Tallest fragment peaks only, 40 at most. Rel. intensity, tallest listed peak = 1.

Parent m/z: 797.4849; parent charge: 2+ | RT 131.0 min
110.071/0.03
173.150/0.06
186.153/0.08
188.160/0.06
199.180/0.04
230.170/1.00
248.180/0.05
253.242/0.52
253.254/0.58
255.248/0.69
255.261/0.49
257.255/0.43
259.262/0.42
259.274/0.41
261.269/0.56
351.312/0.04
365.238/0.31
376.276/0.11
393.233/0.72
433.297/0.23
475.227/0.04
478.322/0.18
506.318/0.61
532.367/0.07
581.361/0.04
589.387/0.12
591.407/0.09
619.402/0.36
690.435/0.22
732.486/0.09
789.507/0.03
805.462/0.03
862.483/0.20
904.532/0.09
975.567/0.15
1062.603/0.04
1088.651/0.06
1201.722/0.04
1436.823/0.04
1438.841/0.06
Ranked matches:
1. [TMT6plex]-YLLITDNVGK[TMT6plex] | 45%
2. [TMT6plex]-YLLTIDNVGK[TMT6plex] | 30%
Fragment matches, taking the likeliest candidate:
  230.170 tag ion
  393.233 b1
  506.318 b2
  619.402 b3
  365.238 a1
  433.297 y2
  862.483 y6
  478.322 a2
  975.567 y7
  376.276 y1
  732.486 b4
  591.407 a3
  532.367 y3
  1088.651 y8
  1062.603 b7

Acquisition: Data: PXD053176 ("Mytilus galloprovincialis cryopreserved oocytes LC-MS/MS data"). The sample was prepared from Mytilus galloprovincialis. Experimental condition: material: oocytes; multiplexed conditions: seawater control, DMSO 1.5 M, ethylene glycol 1.5 M, each cryoprotectant with flash freezing or monitored slow freezing; fraction: 6. Protein cleavage by trypsin. MS/MS acquired on LTQ Orbitrap Elite.